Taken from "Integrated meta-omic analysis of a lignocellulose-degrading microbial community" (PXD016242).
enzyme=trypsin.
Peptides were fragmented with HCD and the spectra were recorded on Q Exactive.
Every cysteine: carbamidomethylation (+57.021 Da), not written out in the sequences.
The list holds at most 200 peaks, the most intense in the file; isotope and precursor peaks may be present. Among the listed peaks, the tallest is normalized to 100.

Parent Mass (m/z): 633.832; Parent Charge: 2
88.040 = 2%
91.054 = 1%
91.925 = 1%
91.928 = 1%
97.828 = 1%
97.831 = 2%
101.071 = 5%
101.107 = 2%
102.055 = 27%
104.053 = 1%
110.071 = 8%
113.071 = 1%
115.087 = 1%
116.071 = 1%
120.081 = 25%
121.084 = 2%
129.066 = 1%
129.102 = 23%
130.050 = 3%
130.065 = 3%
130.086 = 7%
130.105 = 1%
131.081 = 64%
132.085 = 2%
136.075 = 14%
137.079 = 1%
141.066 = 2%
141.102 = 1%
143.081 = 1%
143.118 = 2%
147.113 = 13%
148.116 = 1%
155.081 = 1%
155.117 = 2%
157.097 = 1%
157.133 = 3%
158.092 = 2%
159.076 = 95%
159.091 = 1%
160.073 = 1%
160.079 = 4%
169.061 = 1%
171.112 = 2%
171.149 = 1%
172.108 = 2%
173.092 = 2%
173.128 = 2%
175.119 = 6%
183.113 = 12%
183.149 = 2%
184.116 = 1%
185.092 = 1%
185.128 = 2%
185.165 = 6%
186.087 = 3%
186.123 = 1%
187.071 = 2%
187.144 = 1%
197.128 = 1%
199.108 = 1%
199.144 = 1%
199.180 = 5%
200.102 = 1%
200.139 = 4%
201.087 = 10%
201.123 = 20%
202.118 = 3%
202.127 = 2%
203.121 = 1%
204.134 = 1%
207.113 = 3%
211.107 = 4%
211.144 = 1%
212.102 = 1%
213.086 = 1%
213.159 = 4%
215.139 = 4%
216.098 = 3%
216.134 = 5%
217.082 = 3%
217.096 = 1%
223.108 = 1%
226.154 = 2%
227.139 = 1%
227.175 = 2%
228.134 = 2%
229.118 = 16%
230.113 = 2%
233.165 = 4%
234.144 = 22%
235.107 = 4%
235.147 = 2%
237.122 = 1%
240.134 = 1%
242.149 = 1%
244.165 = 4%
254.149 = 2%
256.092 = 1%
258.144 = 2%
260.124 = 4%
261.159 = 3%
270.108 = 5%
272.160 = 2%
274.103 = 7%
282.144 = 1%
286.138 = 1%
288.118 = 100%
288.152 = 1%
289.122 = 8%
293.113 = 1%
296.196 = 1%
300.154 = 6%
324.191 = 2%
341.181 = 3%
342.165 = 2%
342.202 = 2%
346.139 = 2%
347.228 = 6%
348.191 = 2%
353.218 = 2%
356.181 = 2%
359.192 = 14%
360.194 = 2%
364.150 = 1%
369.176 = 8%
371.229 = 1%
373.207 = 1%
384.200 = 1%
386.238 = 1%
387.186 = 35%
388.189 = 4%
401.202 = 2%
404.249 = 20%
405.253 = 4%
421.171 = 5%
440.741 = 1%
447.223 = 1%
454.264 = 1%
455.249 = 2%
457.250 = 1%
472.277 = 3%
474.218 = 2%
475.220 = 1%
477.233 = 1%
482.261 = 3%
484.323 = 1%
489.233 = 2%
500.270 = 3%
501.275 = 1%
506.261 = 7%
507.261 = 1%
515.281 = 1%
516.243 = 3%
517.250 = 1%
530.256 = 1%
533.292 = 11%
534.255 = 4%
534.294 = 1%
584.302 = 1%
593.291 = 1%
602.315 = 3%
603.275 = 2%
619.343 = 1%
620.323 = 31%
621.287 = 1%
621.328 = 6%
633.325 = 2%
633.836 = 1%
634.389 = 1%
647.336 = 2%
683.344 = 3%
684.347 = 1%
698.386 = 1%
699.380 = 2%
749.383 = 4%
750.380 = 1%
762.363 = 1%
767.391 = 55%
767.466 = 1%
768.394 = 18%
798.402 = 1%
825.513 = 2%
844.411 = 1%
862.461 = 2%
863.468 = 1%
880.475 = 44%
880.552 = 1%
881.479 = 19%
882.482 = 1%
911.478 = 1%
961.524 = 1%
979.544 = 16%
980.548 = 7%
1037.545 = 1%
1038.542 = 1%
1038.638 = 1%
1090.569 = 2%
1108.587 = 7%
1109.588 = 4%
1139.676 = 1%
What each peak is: 147.113 is y1, 234.144 is y2, 347.228 is y3, 404.249 is y4, 533.292 is y5, 620.323 is y6, 767.391 is y7, 384.200 is y7(2+), 880.475 is y8, 440.741 is y8(2+), 979.544 is y9, 1108.587 is y10, 159.076 is b2, 288.118 is b3, 387.186 is b4, 500.270 is b5, 647.336 is b6, 129.102 is y1-H2O, 130.086 is y1-NH3, 216.134 is y2-H2O, 386.238 is y4-H2O, 515.281 is y5-H2O, 602.315 is y6-H2O, 749.383 is y7-H2O, 862.461 is y8-H2O, 961.524 is y9-H2O, 1090.569 is y10-H2O, 141.066 is b2-H2O, 270.108 is b3-H2O, 369.176 is b4-H2O, 482.261 is b5-H2O, 131.081 is a2, 260.124 is a3, 359.192 is a4, 472.277 is a5, 619.343 is a6, 633.836 is p(2+), 143.118 is internal-GL-CO, 169.061 is internal-EG-H2O, 171.112 is internal-GL, 173.092 is internal-AE-CO, 173.128 is internal-LS-CO, 183.113 is internal-LS-H2O, 185.165 is internal-VI-CO, 187.071 is internal-EG, 201.087 is internal-AE, 201.123 is internal-LS, 207.113 is internal-FS-CO, 211.107 is internal-EV-H2O, 213.159 is internal-VI, 217.082 is internal-SE, 217.096 is internal-FS-H2O, 229.118 is internal-EV, 233.165 is internal-IF-CO, 235.107 is internal-FS, 240.134 is internal-GLS-H2O, 256.092 is internal-SEG-H2O, 258.144 is internal-GLS, 261.159 is internal-IF, 274.103 is internal-SEG, 282.144 is internal-AEV-H2O, 300.154 is internal-AEV, 324.191 is internal-EVI-H2O, 342.202 is internal-EVI, 346.139 is internal-FSE-H2O, 348.191 is internal-IFS, 364.150 is internal-FSE, 421.171 is internal-FSEG, 477.233 is internal-IFSE, 101.107 is K immonium, 102.055 is E immonium, 120.081 is F immonium, 121.084 is F immonium M+1, 132.085 is a2 M+1, 148.116 is y1 M+1, 160.079 is b2 M+1, 184.116 is internal-LS-H2O M+1, 202.127 is internal-LS M+1, 235.147 is y2 M+1, 289.122 is b3 M+1, 360.194 is a4 M+1, 388.189 is b4 M+1, 405.253 is y4 M+1, 501.275 is b5 M+1, 534.294 is y5 M+1, 621.328 is y6 M+1, 750.380 is y7-H2O M+1, 768.394 is y7 M+1, 863.468 is y8-H2O M+1, 881.479 is y8 M+1, 882.482 is y8 M+2, 980.548 is y9 M+1, 1109.588 is y10 M+1
Sequences that fit:
* SAEVIFSEGLSK 99%
Calculated monoisotopic mass: 1265.6503 Da; Bonds covered: 10 of 11; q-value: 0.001; Protein: Extracellular solute-binding protein family 1 (Cthe_1020, A3DE73); Location: 411-422; Organism: Acetivibrio thermocellus; Measured neutral mass: 1265.649 Da; Termini: one end was not made by the enzyme; Order taken from the database: S1-A2